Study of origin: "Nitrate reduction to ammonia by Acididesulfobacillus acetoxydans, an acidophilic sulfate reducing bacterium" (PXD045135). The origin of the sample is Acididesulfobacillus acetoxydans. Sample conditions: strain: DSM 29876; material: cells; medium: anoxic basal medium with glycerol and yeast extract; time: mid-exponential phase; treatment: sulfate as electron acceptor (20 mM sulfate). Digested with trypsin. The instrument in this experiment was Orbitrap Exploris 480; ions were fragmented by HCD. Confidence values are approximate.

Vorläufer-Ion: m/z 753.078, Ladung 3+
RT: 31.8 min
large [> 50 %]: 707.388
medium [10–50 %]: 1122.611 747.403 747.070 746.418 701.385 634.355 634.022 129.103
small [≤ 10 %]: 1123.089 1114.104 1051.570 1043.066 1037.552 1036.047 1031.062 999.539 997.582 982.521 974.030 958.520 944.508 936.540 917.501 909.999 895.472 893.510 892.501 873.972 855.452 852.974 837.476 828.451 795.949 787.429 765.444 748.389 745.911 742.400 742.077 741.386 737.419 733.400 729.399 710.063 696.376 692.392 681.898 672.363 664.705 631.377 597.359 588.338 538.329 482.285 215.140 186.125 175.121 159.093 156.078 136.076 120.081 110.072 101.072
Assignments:
ion	m/z
y1	156.078
y4	482.285
y7	837.476
y8	936.540
y15 3+	634.022
y16 3+	672.363
y17 3+	710.063
b17 2+	1051.570
b17-NH3 2+	1043.066
a2	215.140
p-H2O 3+	747.070
p-NH3 3+	747.403
imm(Q)	101.072
imm(H)	110.072
imm(F)	120.081
imm(Y)	136.076
y15 3+ isotope	634.355
Leading candidate: ELDFNRYRNIVNQLGLRH
How sure: 60%
Other possibilities: none
Measured neutral mass: 2256.212 Da